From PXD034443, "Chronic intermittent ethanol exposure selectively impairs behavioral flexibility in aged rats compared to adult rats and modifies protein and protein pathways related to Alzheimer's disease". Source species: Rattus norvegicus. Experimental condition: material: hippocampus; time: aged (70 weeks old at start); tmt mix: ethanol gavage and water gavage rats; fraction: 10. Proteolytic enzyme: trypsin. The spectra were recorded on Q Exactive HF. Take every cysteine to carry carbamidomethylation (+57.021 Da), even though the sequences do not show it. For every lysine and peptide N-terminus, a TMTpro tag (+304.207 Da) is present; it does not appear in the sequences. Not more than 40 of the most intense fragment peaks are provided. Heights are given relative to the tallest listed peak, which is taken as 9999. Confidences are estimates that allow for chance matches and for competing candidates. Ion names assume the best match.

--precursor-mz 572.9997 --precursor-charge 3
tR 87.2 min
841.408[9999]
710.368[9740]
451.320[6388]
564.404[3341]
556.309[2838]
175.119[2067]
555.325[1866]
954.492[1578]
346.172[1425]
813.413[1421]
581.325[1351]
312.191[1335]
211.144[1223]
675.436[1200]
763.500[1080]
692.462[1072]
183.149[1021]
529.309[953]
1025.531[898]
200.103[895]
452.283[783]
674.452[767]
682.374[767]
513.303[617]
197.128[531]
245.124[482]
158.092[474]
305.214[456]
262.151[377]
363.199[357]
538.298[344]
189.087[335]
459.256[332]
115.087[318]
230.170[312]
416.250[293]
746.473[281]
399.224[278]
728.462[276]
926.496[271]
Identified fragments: 451.320: y1 +K | 564.404: y2 +I | 692.462: y3 +Q | 763.500: y4 +A | 452.283: b1 +F | 581.325: b2 +E | 710.368: b3 +E | 841.408: b4 +M | 954.492: b5 +I | 1025.531: b6 +A | 674.452: y3-H2O | 675.436: y3-NH3 | 746.473: y4-NH3 | 682.374: a3 | 813.413: a4 | 926.496: a5 | 200.103: int AQ | 305.214: whole tag
Peptide matches:
1. FEEMIAQIK (prob. 0.99)
Modifications: only the fixed ones
Chemical formula: C66[13C]14H131N13[15N]4O21S
Calculated monoisotopic mass: 1715.9777 Da
Mass error: -0.3 ppm
Bonds covered: 8 of 8
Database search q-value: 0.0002